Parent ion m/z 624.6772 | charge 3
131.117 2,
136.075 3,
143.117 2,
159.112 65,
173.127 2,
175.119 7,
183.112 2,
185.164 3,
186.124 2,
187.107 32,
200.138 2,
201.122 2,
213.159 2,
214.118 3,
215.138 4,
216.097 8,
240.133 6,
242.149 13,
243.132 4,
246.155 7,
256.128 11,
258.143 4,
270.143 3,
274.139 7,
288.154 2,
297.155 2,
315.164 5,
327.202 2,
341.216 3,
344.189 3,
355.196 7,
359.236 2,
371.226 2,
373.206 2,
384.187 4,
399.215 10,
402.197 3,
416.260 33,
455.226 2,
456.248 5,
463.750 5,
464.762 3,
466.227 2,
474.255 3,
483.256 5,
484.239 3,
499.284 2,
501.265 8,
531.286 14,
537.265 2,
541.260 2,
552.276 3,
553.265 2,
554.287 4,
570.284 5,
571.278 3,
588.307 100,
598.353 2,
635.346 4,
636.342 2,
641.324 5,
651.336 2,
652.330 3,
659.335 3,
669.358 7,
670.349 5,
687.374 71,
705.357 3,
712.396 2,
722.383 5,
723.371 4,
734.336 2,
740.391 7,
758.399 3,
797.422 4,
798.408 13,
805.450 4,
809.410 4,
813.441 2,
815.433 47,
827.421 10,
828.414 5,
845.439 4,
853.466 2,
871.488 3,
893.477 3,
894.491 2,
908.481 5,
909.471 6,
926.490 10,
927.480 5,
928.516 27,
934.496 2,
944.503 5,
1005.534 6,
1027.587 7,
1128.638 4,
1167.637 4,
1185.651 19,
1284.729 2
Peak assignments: 175.119 y1, 246.155 y2, 359.236 y3, 416.260 y4, 531.286 y5, 344.189 y7++, 815.433 y8, 928.516 y9, 464.762 y9++, 1027.587 y10, 1128.638 y11, 187.107 b2, 274.139 b3, 373.206 b4, 474.255 b5, 845.439 b9, 944.503 b10, 1185.651 b12, 797.422 y8-H2O, 798.408 y8-NH3, 399.215 y8-H2O++, 256.128 b3-H2O, 355.196 b4-H2O, 456.248 b5-H2O, 570.284 b6-H2O, 571.278 b6-NH3, 669.358 b7-H2O, 827.421 b9-H2O, 828.414 b9-NH3, 926.490 b10-H2O, 927.480 b10-NH3, 1167.637 b12-H2O, 159.112 a2, 173.127 internal VT-CO, 183.112 internal VT-H2O, 185.164 internal VL-CO, 186.124 internal NV-CO, 201.122 internal VT, 213.159 internal VL, 214.118 internal NV, 216.097 internal TN, 240.133 internal VGT-H2O, 242.149 internal LQ, 258.143 internal VGT, 270.143 internal SVT-H2O, 288.154 internal SVT, 297.155 internal VTN-H2O, 315.164 internal VTN, 341.216 internal VLQ, 371.226 internal GTVL, 402.197 internal SVTN
Candidate: SVSVTNVGTVLQVGDGIAR
Probability correct: 99%
Formula: C79H138N24O28
Theoretical neutral mass: 1871.0112 Da
Mass error: -0.8 ppm
Intensity explained: 58%
Cleavages seen: 14 of 18
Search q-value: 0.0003
Precursor neutral mass: 1871.010 Da
Order not shown by the fragments: S1-V2, N6-G8, V13-G14

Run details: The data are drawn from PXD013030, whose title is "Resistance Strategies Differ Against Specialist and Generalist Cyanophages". Experimental condition: organism: Synechococcus; treatment: cyanophage infection. The proteins underwent trypsin digestion. MS2 spectra: HCD, acquired on Q Exactive.